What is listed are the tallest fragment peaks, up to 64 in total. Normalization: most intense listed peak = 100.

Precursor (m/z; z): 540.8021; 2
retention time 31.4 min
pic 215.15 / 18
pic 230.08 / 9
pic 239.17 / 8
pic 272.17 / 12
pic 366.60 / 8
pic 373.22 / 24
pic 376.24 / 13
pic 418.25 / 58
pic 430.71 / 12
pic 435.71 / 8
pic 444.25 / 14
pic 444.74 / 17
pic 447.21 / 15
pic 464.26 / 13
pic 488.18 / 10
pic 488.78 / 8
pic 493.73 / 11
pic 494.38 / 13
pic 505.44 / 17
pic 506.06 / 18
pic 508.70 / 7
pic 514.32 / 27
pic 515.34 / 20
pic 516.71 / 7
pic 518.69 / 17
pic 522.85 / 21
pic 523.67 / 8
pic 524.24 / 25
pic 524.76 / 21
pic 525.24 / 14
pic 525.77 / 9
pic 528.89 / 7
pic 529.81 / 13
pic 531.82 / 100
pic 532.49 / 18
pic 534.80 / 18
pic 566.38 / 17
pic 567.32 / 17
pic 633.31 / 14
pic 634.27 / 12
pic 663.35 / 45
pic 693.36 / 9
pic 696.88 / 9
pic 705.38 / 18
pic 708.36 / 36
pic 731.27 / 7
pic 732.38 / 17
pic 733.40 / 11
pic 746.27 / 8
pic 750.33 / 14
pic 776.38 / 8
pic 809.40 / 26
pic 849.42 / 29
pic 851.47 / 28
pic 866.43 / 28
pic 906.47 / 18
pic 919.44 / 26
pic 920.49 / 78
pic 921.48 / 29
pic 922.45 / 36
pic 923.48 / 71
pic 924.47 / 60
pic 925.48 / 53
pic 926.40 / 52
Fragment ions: 215.15 y2-NH3, 376.24 b1, 418.25 y4, 447.21 b2, 531.82 p-H2O²⁺, 663.35 b4, 705.38 y7, 732.38 b5-H2O, 750.33 b5, 849.42 b6, 906.47 b7
Sequence: (tmtpro)-AASESVGR (firm, 99%)
Mods: a TMTpro tag on the N-terminus
Molecular formula: C38[13C]7H78N12[15N]2O16
Mass error: +0.1 ppm
Intensity explained: 24%
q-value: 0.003
From protein: Alpha-galactosidase (KY5_0888, A0A291Q335)
Position in protein: 215-222
Precursor neutral mass: 1079.590 Da

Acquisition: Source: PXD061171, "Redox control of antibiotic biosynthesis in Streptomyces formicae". Organism: Streptomyces formicae. Sample details: material: whole-cell biomass; medium: SFM agar; time: 5 days growth. Peptides were generated by digestion with trypsin. Spectra from Orbitrap Eclipse, fragmentation method CID. Fragment m/z values are accurate only to about 0.5.